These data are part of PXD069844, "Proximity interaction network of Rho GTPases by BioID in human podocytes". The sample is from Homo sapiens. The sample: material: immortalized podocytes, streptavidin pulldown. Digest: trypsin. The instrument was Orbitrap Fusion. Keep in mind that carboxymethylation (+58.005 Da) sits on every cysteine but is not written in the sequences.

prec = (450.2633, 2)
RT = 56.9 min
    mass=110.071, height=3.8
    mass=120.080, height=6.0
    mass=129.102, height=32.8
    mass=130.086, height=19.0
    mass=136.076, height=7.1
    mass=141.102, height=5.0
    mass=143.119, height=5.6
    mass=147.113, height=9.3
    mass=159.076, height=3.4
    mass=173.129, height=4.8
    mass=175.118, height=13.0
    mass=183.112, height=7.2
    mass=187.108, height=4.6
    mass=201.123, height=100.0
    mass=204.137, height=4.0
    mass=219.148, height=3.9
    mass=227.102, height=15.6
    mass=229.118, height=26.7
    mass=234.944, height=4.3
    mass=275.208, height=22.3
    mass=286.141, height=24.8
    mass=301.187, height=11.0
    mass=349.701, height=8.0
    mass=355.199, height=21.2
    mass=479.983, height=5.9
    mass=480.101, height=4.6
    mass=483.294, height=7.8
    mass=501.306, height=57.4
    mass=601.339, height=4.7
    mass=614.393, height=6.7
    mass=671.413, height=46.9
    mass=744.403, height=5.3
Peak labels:
147.113,y1
275.208,y2
501.306,y4
614.393,y5
671.413,y6
229.118,b2
286.141,b3
129.102,y1-18
130.086,y1-17
483.294,y4-18
201.123,a2
227.102,internal-PE
355.199,internal-PEK
Best hit: DLGLPEKK [0.99]
Error: -0.4 ppm; Intensity explained: 78%; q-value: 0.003; Species: Homo sapiens; Specificity: one end was not made by the enzyme; Residues whose order the peaks leave open: D1-L2, P5-E6